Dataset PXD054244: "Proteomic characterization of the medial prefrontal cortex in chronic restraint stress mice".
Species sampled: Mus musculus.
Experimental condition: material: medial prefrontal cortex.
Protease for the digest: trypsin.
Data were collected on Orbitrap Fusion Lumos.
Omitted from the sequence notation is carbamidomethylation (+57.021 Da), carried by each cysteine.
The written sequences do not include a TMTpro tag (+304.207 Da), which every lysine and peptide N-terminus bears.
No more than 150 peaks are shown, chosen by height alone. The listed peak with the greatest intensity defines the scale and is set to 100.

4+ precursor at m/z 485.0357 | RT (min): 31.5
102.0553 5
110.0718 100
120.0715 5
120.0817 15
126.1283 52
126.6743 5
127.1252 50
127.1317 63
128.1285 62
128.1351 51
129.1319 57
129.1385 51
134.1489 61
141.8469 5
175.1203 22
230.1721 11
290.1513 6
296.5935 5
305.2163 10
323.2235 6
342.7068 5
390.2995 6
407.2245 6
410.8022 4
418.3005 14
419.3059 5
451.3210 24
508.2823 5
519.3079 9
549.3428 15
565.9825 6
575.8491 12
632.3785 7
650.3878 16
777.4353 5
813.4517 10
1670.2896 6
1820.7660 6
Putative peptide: LMTHLDTDVKR
Match confidence: near certain
Modified residues: only the fixed ones
Chemical formula: C72[13C]14H147N19[15N]4O24S
Mass error: +3.9 ppm
Intensity explained: 83%
Bonds covered: 7 of 10
From protein: Chaperone Ric-8A (Ric8a, Q3TIR3)
Residues: 379-389
Protein's organism: Mus musculus
Measured neutral mass: 1936.114 Da
Residues whose order the peaks leave open: T7-K10
Peak identities: 175.1203 (y1) | 519.3079 (y6++) | 575.8491 (y7++) | 418.3005 (b1) | 549.3428 (b2) | 650.3878 (b3) | 508.2823 (b6++) | 632.3785 (b3-H2O) | 390.2995 (a1) | 110.0718 (imm H) | 305.2163 (cleaved tag) | 126.1283 (reporter ion) | 127.1252 (reporter ion) | 127.1317 (reporter ion) | 128.1285 (reporter ion) | 128.1351 (reporter ion) | 129.1319 (reporter ion) | 129.1385 (reporter ion) | 134.1489 (reporter ion) | 419.3059 (b1 isotope)